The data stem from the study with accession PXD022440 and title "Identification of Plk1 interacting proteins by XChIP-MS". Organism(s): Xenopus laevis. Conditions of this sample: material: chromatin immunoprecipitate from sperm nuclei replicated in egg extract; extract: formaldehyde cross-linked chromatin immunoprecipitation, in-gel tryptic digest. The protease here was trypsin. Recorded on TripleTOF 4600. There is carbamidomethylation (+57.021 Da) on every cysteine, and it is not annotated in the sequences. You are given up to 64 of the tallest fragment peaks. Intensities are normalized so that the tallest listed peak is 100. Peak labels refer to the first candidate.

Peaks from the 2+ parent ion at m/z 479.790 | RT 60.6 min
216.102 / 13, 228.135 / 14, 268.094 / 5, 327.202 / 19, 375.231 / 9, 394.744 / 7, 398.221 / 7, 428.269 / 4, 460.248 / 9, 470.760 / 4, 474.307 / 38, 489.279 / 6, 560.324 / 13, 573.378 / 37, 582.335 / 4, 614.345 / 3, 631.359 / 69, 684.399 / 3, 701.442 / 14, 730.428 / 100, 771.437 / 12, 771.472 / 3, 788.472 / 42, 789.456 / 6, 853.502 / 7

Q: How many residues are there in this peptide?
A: It contains 9 residues.

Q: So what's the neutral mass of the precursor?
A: Take the m/z, subtract 1.00728, multiply what remains by 2, and you get 957.565 Da.

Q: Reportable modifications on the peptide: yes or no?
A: No reportable modification.

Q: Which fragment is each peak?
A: y(4)+ at 474.307 | y(5)+ +V at 573.378 | y(6)+ +Q at 701.442 | y(7)+ +S at 788.472 | y(7)++ at 394.744 | y(7)-NH3+ at 771.437

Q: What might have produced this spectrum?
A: GISQVVISR - 99%